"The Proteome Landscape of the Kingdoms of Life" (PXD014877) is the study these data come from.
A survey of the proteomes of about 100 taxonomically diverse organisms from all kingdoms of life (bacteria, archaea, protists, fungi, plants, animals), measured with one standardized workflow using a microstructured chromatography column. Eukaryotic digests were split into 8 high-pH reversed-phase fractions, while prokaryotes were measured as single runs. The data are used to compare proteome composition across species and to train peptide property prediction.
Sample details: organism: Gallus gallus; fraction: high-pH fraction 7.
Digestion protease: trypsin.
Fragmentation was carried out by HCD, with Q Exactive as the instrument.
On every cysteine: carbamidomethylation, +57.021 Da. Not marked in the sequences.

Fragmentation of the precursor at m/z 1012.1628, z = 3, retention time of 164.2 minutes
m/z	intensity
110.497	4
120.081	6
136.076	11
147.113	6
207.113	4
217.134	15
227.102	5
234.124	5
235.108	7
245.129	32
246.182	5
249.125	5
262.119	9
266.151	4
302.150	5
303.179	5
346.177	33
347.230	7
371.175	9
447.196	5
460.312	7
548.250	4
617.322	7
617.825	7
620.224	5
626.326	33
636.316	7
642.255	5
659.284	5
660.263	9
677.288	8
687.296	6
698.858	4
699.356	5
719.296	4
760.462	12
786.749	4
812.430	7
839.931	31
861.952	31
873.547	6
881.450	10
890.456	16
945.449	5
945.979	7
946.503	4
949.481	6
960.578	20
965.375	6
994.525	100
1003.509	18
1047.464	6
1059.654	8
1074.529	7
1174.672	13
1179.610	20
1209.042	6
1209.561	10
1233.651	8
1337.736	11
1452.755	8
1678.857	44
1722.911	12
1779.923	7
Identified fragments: 303.179 y2, 626.326 y5, 812.430 y7, 949.481 y8, 1722.911 y15, 861.952 y15 2+, 945.979 y17 2+, 994.525 y18 2+, 1074.529 y19 2+, 1179.610 y21 2+, 262.119 b2, 447.196 b4, 548.250 b5, 677.288 b6, 1047.464 b9, 659.284 b6-H2O, 660.263 b6-NH3, 234.124 a2, 227.102 EP internal, 266.151 PPA internal, 371.175 PLC internal, 636.316 PLCPPA internal, 120.081 imm. F, 136.076 imm. Y
Best match: NFGQTEPLCPPAPPGYVFIHSVPPEQR 0.90
Modifications: only the fixed ones
Molecular formula: C139H204N36O39S
Theoretical neutral mass: 3033.4807 Da
Explained intensity: 44%
Backbone bonds with an ion: 12 of 26
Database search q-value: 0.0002
Residues whose order the peaks leave open: N1-F2, G3-Q4, P7-L8, P11-A12, P13-I19, S21-V22, P23-E25, Q26-R27